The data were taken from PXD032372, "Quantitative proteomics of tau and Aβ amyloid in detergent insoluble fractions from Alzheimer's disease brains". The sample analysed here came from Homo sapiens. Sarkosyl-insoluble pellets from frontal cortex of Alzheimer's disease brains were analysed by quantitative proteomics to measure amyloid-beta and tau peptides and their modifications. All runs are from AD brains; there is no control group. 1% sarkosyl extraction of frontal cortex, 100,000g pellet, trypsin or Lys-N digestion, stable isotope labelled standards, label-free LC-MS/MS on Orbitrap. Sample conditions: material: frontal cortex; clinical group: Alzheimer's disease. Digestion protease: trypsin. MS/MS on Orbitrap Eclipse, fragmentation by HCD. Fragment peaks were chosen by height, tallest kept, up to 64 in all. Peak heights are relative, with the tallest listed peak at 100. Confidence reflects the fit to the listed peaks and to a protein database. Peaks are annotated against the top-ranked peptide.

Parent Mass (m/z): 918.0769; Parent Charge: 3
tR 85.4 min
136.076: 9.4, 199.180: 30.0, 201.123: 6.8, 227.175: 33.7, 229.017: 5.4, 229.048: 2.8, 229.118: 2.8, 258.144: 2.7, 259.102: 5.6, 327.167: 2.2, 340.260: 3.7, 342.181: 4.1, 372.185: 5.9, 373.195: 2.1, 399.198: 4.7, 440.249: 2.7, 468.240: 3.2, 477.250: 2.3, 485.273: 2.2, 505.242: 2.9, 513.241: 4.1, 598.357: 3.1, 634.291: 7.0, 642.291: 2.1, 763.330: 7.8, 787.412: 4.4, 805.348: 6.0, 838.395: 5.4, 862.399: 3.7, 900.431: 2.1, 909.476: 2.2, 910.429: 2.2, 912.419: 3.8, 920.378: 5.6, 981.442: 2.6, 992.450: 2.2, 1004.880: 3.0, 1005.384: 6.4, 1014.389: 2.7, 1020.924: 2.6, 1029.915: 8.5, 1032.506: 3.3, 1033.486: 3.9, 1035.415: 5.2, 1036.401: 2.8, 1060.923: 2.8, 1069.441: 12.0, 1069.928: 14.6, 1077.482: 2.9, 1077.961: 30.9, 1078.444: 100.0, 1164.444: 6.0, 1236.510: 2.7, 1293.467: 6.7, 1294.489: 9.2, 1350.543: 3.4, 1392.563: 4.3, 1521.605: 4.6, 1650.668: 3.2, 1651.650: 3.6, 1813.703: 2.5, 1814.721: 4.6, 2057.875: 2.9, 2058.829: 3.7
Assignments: 399.198 -> y3 | 513.241 -> y4 | 642.291 -> y5 | 805.348 -> y6 | 920.378 -> y7 | 1035.415 -> y8 | 1164.444 -> y9 | 1293.467 -> y10 | 1392.563 -> y11 | 1521.605 -> y12 | 1650.668 -> y13 | 1813.703 -> y14 | 1077.961 -> y17(2+) | 227.175 -> b2 | 340.260 -> b3 | 598.357 -> b6 | 1069.441 -> y17-17(2+) | 199.180 -> a2 | 912.419 -> precursor-17(3+) | 258.144 -> int. LSG | 259.102 -> int. SGN | 342.181 -> int. PPF | 372.185 -> int. LSGN | 505.242 -> int. PPFY | 634.291 -> int. PPFYE | 763.330 -> int. PPFYEE | 136.076 -> imm. Y | 1814.721 -> y14 13C
Peptide call: ILLSGNPPFYEEVEEDDYENHDK
Estimated confidence: 99%
Molecular formula: C122H174N28O45 | Error: -3.6 ppm | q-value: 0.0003 | Protein: CaM kinase-like vesicle-associated protein (CAMKV, Q8NCB2) | Measured neutral mass: 2751.209 Da | Termini: one end was not made by the enzyme